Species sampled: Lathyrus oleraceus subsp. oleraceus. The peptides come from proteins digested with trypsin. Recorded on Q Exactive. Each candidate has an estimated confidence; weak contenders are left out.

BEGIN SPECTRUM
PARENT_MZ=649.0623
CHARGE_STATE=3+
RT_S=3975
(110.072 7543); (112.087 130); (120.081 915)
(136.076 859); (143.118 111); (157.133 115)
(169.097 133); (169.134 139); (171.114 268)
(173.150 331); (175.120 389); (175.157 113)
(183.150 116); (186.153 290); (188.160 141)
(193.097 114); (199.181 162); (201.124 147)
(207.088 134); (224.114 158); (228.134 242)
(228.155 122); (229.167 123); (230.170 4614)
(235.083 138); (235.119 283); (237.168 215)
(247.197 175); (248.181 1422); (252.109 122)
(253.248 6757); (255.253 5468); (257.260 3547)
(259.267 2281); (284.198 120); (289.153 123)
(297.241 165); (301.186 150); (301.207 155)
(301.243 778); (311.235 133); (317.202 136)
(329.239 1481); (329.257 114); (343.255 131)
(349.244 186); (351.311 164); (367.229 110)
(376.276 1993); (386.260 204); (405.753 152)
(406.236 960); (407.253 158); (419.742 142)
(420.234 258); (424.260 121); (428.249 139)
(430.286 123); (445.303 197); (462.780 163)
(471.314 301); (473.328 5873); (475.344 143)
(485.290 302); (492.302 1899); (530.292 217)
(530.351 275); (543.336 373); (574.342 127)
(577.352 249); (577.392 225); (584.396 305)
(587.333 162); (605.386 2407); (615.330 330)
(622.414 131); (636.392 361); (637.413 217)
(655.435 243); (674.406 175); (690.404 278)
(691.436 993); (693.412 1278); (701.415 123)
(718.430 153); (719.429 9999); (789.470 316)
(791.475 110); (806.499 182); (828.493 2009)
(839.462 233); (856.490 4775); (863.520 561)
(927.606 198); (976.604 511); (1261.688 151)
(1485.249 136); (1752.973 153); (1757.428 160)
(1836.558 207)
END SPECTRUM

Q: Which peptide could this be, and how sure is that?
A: [TMT6plex]-VYLNHILGIGYPK[TMT6plex]
Confidence: confident

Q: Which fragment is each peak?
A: b(4)+ (719.429), imm. H (110.072), y(2)+ (473.328), b(5)+ (856.490), whole tag (230.170), b(3)+ (605.386), a(5)+ (828.493), y(1)+ (376.276), b(2)+ (492.302), b(1)+ (329.239), y(4)+ (693.412), a(4)+ (691.436), imm. Y (136.076), a(1)+ (301.243), y(6)+ (863.520), y(7)+ (976.604), y(3)+ (636.392), y(5)-NH3+ (789.470), b(6)++ (485.290), internal LG (171.114), b(5)-NH3++ (420.234), internal LN (228.134), b(5)-NH3+ (839.462), a(3)+ (577.392), y(2)++ (237.168), y(5)+ (806.499), internal NH-CO (224.114), b(5)-H2O++ (419.742), b(4)-H2O+ (701.415), internal NH (252.109), internal ILG (284.198), internal LG-CO (143.118)